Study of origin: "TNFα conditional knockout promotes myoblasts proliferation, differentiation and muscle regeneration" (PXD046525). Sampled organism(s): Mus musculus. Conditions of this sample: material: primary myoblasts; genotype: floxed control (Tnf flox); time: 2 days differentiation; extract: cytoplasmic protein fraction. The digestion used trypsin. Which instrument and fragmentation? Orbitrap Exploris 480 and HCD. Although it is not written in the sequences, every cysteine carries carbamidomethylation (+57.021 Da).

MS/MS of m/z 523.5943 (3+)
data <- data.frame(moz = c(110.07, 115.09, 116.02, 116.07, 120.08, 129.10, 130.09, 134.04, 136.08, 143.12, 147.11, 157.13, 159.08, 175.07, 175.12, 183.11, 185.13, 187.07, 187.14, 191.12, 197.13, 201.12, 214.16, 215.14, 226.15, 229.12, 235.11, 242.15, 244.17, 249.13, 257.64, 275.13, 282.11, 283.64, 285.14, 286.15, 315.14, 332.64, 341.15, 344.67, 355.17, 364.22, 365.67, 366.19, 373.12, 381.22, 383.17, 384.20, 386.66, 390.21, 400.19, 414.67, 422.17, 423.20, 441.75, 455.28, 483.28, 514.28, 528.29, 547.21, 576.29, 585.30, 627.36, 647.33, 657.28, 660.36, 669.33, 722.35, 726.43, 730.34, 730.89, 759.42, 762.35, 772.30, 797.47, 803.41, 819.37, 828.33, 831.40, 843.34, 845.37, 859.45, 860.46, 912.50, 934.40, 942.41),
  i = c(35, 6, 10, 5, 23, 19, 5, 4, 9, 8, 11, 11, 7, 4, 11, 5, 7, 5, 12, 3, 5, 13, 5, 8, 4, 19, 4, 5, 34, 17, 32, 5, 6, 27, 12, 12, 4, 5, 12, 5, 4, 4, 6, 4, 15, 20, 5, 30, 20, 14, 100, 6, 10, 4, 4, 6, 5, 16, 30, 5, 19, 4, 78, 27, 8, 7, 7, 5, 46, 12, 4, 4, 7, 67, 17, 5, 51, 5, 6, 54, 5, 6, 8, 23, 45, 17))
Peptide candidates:
1) RENPCDAVVFHPK - 99%
Mods: only the fixed ones; Theoretical neutral mass: 1567.7565 Da; Share of listed intensity explained: 58%; Bonds covered: 11 of 12; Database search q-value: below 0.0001; Source protein: Porphobilinogen deaminase (Hmbs, P22907); Neutral mass: 1567.761 Da
Peak labels:
b3: 400.19
y5: 627.36
b6: 772.30
b7: 843.34
y6: 726.43
imm H: 110.07
y2: 244.17
int VFH: 384.20
y4: 528.29
y8: 912.50
imm F: 120.08
b6²⁺: 386.66
y3: 381.22
y1-H2O: 129.10
y10-H2O²⁺: 576.29
b4²⁺: 249.13
b8: 942.41
y7: 797.47
int PCD: 373.12
int FH: 285.14
b2: 286.15
y1: 147.11
b7²⁺: 422.17
b5: 657.28
int DA-CO: 159.08
y1-NH3: 130.09
int DA: 187.07
int VVFH: 483.28
b3-NH3: 383.17
y10²⁺: 585.30